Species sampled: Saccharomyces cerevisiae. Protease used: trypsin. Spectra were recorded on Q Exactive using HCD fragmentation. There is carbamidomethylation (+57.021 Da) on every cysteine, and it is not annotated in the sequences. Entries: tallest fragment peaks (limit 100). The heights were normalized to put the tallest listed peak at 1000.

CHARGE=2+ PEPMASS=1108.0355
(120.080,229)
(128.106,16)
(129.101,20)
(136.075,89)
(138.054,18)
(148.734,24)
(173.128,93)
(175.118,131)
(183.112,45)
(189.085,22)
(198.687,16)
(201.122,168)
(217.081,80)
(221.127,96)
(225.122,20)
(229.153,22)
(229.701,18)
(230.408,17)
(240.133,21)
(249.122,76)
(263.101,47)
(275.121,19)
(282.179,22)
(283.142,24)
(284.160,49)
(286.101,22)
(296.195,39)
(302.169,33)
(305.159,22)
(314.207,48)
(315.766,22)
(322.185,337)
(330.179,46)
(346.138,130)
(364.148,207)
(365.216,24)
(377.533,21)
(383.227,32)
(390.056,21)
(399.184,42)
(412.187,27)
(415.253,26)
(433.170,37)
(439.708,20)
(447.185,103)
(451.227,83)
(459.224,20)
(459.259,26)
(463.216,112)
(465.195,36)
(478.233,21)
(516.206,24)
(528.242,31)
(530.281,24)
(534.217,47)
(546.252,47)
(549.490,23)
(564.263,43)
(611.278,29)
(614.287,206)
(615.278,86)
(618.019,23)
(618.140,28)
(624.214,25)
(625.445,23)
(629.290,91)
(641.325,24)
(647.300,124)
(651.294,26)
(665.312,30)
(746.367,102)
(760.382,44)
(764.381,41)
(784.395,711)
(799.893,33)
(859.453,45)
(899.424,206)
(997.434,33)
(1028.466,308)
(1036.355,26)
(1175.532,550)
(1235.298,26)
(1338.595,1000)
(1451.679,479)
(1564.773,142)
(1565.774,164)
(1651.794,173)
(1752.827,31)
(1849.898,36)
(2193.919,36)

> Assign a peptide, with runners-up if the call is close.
{"VTFDTSLLYFEN(+0.98)GIYEFR": 0.99}

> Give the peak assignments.
immonium F	120.080
immonium Y	136.075
a2	173.128
y1	175.118
b2-H2O	183.112
internal TS	189.085
b2	201.122
internal DT	217.081
internal TF-CO	221.127
internal TF	249.122
internal FD	263.101
internal TSL-H2O	284.160
internal SLL-H2O	296.195
internal TSL	302.169
y2-NH3	305.159
internal SLL	314.207
y2	322.185
b3-H2O	330.179
internal TFD-H2O	346.138
internal TFD	364.148
internal TSLL	415.253
y3	451.227
b4	463.216
internal TFDT	465.195
b5-H2O	546.252
b5	564.263
y4	614.287
b6	651.294
b7-H2O	746.367
b7	764.381
y6	784.395
b8-H2O	859.453
y7	899.424
y8	1028.466
y9	1175.532
y10	1338.595
y11	1451.679
y12	1564.773
y12 13C	1565.774
y13	1651.794
y14	1752.827

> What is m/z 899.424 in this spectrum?
The ion y7 gives the peak at m/z 899.424; it corresponds to the last 7 residues (NGIYEFR), charge 1+.

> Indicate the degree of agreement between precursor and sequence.
Calculated m/z 1108.0333 implies an error of +2.0 ppm.

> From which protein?
Phosphatidylethanolamine N-methyltransferase (CHO2, P05374), residues 747 to 764.